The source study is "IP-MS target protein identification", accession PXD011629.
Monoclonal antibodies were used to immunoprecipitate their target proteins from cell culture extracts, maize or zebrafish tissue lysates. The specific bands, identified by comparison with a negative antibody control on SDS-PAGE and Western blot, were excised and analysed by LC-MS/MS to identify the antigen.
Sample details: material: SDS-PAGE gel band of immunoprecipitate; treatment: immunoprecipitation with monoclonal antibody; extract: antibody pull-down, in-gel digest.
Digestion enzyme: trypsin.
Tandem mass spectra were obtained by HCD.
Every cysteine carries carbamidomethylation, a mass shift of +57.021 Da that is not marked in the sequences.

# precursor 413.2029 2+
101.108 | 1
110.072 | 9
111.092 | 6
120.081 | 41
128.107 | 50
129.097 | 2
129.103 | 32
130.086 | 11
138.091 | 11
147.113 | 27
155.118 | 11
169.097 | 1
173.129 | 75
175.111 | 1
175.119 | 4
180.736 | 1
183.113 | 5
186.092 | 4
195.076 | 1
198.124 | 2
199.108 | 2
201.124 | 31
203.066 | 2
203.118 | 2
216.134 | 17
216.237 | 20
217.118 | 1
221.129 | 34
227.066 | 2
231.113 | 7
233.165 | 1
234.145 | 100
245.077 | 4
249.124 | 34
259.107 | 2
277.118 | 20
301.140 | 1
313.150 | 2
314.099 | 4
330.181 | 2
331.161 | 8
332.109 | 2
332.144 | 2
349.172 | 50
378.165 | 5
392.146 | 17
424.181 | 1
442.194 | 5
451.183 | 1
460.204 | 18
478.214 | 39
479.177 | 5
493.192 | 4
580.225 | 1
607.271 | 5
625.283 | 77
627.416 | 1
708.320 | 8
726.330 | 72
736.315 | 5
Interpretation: VTFEDSK
Probability: 99%
Also possible: n/a
Modifications: none
Precursor mass error: -0.4 ppm
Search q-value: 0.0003
Protein match: Melanoma inhibitory activity protein 2 (MIA2, Q96PC5)
Order not fixed by the main ion series: none
Assignments: 147.11 (y1), 234.15 (y2), 349.17 (y3), 478.21 (y4), 625.28 (y5), 726.33 (y6), 201.12 (b2), 129.10 (y1-H2O), 130.09 (y1-NH3), 216.13 (y2-H2O), 217.12 (y2-NH3), 331.16 (y3-H2O), 332.14 (y3-NH3), 460.20 (y4-H2O), 607.27 (y5-H2O), 708.32 (y6-H2O), 183.11 (b2-H2O), 330.18 (b3-H2O), 173.13 (a2), 203.07 (internal DS), 221.13 (internal TF-CO), 227.07 (internal ED-H2O), 231.11 (internal TF-H2O), 245.08 (internal ED), 249.12 (internal TF), 259.11 (internal FE-H2O), 277.12 (internal FE), 314.10 (internal EDS-H2O), 332.11 (internal EDS), 378.17 (internal TFE), 392.15 (internal FED), 479.18 (internal FEDS), 493.19 (internal TFED), 101.11 (immonium K), 120.08 (immonium F)